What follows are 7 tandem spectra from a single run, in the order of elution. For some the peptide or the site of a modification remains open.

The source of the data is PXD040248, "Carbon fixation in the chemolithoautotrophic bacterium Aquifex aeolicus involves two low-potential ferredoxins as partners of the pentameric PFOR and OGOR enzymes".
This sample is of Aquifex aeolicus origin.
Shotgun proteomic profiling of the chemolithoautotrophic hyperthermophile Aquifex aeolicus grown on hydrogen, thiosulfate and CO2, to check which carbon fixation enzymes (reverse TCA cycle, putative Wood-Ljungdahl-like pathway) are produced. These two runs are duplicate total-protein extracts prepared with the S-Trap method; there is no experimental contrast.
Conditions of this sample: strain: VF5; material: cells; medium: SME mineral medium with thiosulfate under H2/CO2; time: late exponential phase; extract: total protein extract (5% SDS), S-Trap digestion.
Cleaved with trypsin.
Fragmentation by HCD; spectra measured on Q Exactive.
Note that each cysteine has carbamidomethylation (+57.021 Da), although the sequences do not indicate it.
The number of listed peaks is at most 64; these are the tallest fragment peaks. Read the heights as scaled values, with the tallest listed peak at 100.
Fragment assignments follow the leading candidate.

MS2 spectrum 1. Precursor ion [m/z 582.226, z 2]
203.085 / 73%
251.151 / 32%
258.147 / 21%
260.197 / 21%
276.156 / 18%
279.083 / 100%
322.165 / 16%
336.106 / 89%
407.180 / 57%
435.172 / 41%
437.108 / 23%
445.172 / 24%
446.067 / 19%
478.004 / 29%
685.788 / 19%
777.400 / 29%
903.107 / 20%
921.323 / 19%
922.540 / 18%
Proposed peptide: no peptide assigned
Observed mass: 1162.437 Da

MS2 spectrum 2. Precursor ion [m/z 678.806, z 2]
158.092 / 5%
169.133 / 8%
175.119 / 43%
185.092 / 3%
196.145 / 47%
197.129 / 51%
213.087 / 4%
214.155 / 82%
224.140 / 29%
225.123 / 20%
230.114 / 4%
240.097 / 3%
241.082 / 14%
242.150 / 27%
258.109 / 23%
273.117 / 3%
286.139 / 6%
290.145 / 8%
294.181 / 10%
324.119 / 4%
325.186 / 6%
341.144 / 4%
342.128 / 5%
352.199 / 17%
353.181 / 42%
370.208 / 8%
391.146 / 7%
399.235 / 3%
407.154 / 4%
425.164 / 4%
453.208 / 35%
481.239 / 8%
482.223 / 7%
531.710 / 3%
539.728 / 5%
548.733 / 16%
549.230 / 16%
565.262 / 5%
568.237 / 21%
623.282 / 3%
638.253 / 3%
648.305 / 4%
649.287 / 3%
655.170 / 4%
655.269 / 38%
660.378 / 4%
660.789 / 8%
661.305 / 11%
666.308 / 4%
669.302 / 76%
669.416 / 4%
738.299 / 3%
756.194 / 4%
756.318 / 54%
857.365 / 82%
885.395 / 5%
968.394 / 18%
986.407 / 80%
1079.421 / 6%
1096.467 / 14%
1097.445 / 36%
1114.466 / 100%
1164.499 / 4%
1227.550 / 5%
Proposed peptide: no confident match
Observed mass: 1355.597 Da

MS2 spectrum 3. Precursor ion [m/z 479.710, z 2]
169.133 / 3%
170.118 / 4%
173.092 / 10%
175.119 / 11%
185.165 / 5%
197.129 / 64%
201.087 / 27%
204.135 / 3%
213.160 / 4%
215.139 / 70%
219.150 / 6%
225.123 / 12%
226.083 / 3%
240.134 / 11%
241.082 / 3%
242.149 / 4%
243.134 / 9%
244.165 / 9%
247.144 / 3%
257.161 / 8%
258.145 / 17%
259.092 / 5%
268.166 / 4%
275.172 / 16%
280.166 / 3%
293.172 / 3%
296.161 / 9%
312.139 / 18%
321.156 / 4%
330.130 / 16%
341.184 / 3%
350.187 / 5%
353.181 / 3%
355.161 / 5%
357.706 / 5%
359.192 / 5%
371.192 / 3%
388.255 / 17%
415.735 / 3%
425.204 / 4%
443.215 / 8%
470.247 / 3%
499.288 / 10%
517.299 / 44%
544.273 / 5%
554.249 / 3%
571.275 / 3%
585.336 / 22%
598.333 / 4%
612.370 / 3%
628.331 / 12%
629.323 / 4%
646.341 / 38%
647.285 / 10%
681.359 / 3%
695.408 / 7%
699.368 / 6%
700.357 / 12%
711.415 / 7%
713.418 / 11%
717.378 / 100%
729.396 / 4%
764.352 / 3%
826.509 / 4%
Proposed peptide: no reliable match
Observed mass: 957.405 Da
A peptide near this m/z would explain some peaks: EIAEELQK (2+), giving 243.13 (b2+), 275.17 (y2+), 388.26 (y3+), 443.22 (b4+), 517.30 (y4+), 646.34 (y5+), 717.38 (y6+)

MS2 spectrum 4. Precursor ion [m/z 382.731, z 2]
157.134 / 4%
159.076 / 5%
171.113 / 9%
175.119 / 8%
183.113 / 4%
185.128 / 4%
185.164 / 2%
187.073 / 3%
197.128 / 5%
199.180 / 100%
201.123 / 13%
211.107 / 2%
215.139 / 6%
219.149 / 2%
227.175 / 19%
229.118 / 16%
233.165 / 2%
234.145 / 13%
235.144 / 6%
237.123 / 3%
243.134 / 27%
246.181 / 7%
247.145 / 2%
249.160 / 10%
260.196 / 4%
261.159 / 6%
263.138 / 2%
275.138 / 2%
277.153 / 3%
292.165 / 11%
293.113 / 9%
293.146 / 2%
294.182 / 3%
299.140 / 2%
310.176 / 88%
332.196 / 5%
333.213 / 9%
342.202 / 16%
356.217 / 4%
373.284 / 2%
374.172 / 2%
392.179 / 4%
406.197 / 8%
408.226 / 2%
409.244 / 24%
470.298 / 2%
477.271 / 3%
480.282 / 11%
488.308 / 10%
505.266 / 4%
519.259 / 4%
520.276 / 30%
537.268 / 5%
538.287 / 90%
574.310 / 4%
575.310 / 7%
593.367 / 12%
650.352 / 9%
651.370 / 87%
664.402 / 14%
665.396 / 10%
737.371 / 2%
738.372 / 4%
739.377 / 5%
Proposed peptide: no confident match
Observed mass: 763.447 Da

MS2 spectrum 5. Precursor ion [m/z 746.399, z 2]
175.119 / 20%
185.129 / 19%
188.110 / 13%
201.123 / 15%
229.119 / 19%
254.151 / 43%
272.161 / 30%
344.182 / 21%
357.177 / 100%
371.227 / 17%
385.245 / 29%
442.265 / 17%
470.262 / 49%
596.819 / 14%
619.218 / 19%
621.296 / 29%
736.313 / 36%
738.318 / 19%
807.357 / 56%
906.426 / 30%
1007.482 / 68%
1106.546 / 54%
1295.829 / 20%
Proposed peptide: no confident match
Observed mass: 1490.783 Da

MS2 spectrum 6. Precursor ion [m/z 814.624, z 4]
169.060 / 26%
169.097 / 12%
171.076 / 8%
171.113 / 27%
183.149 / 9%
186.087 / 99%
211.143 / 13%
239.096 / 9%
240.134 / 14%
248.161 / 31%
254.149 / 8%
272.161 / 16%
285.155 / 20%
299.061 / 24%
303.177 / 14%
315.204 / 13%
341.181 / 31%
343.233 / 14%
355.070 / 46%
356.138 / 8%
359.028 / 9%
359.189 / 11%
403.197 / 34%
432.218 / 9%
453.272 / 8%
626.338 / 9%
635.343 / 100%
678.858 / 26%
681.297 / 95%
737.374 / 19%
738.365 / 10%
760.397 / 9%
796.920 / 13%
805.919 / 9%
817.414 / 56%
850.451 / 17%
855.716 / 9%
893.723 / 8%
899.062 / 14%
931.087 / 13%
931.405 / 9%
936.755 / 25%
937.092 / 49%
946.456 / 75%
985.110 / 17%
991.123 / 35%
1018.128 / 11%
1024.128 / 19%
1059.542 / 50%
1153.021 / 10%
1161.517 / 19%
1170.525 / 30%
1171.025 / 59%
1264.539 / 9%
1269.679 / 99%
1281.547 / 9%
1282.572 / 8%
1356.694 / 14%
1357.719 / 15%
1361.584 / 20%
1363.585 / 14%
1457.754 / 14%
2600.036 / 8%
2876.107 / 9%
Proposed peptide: no reliable match
Observed mass: 3254.467 Da
A peptide near this m/z would explain some peaks: AVTSPLLEGNTIEGAR (2+), giving 171.11 (b2+), 272.16 (b3+), 303.18 (y3+), 432.22 (y4+), 760.40 (y7+), 817.41 (y8+), 946.46 (y9+), 1059.54 (y10+), 1269.68 (y12+), 1457.75 (y14+)

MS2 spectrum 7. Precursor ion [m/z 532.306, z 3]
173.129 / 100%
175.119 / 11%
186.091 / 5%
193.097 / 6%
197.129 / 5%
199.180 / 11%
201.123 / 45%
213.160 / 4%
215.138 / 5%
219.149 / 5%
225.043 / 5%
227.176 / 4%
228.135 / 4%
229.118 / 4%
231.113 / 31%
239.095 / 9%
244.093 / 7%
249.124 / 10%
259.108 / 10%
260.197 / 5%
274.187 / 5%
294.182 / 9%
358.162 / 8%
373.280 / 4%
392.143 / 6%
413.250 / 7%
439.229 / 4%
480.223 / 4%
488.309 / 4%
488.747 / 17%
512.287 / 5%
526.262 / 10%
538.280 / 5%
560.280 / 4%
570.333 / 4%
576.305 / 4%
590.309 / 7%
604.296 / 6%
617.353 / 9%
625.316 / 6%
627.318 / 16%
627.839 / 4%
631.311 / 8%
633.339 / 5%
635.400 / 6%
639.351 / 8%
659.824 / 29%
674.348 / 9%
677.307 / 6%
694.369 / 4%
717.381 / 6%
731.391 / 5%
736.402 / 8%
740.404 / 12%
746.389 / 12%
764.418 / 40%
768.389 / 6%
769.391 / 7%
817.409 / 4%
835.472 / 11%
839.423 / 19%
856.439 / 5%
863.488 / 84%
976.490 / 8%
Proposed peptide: no confident match
Observed mass: 1593.896 Da
A peptide near this m/z would explain some peaks: EFGGEVHAEISYTR (3+), giving 175.12 (y1+), 439.23 (y3+), 526.26 (y4+), 768.39 (y6+), 839.42 (y7+), 976.49 (y8+)